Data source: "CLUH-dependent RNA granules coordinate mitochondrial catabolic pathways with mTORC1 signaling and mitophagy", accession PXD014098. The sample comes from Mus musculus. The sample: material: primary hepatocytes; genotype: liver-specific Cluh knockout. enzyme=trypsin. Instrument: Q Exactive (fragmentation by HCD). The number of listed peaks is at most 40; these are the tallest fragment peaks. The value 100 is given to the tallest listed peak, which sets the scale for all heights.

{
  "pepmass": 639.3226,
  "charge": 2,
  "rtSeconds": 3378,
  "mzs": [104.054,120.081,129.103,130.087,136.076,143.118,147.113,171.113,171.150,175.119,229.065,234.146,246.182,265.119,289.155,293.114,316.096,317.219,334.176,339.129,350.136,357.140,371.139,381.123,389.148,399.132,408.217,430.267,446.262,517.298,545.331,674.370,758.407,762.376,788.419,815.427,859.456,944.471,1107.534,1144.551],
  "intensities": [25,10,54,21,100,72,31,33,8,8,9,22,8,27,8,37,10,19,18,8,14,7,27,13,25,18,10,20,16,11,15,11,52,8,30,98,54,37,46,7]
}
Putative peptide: AVYQ[Deamidated]GPGSSPVKS
Confidence in the match: near certain, 99%
Elemental formula: C56H88N14O20
Cleavages seen: 7 of 12
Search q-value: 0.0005
Protein match: Catechol O-methyltransferase (Comt, O88587)
Order not shown by the fragments: A1-V2, P6-S8, P10-V11, K12-S13
Peak identities: {"234.146": "y2", "430.267": "y4", "517.298": "y5", "758.407": "y8", "815.427": "y9", "408.217": "y9²⁺", "944.471": "y10", "1107.534": "y11", "171.113": "b2", "334.176": "b3", "143.118": "a2", "265.119": "int YQ[Deamidated]-CO", "293.114": "int YQ[Deamidated]", "350.136": "int YQ[Deamidated]G", "136.076": "Imm-Y"}